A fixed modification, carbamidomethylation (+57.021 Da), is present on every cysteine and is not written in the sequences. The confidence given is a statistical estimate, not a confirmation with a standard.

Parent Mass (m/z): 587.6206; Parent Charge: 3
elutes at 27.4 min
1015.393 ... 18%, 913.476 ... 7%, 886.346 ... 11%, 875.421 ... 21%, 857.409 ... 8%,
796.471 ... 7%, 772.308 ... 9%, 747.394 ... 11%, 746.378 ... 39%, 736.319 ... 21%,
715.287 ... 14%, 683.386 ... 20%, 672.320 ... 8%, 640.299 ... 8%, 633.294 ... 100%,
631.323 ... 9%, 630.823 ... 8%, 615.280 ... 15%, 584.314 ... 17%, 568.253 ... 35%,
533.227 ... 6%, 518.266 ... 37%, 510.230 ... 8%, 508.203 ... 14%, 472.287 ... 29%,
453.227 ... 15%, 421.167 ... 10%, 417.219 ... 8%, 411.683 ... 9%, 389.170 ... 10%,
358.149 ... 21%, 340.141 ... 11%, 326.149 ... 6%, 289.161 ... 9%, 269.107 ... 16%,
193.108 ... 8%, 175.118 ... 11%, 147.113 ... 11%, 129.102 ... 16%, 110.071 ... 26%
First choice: QRVAEVLNDPESM[Oxidation]EK
Est. probability: 0.90
Molecular formula: C72H121N21O28S; Calculated monoisotopic mass: 1759.8411 Da; Precursor error: -0.6 ppm; Cleavages seen: 6 of 14; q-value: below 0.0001; Protein: Kinesin light chain 1 (Klc1, O88447); Organism: Mus musculus; Measured neutral mass: 1759.840 Da; Residues the ladder does not order: Q1-E5, N8-D9, P10-E11, S12-E14
Identified fragments:
1015.393 ... 18% <none>, 913.476 ... 7% <none>, 886.346 ... 11% <none>, 875.421 ... 21% <none>, 857.409 ... 8% <none>,
796.471 ... 7% <b7>, 772.308 ... 9% <none>, 747.394 ... 11% <none>, 746.378 ... 39% <none>, 736.319 ... 21% <y6>,
715.287 ... 14% <none>, 683.386 ... 20% <b6>, 672.320 ... 8% <y6-CH4SO>, 640.299 ... 8% <none>, 633.294 ... 100% <none>,
631.323 ... 9% <none>, 630.823 ... 8% <none>, 615.280 ... 15% <none>, 584.314 ... 17% <b5>, 568.253 ... 35% <none>,
533.227 ... 6% <none>, 518.266 ... 37% <none>, 510.230 ... 8% <y4>, 508.203 ... 14% <none>, 472.287 ... 29% <none>,
453.227 ... 15% <none>, 421.167 ... 10% <none>, 417.219 ... 8% <none>, 411.683 ... 9% <none>, 389.170 ... 10% <none>,
358.149 ... 21% <none>, 340.141 ... 11% <none>, 326.149 ... 6% <none>, 289.161 ... 9% <none>, 269.107 ... 16% <none>,
193.108 ... 8% <none>, 175.118 ... 11% <none>, 147.113 ... 11% <y1>, 129.102 ... 16% <y1-H2O>, 110.071 ... 26% <none>
Likely interfering peptide: HMALDM[Oxidation]GNEIDTQNR, charge 3, m/z 587.59; its peaks: 175.118: y1, 269.107: b2, 289.161: y2, 417.219: y3, 453.227: b4, 518.266: y4, 568.253: b5, 633.294: y5, 715.287: b6, 746.378: y6, 875.421: y7

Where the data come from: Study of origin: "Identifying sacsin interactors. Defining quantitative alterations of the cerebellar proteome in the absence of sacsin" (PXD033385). Species in the dataset: Homo sapiens and Mus musculus. The sample: strain: C57BL/6; material: cerebellum; genotype: Sacs knockout; extract: whole tissue lysate (8 M urea); method: Orbitrap Exploris 480. The digestion used trypsin. Frag. method: HCD.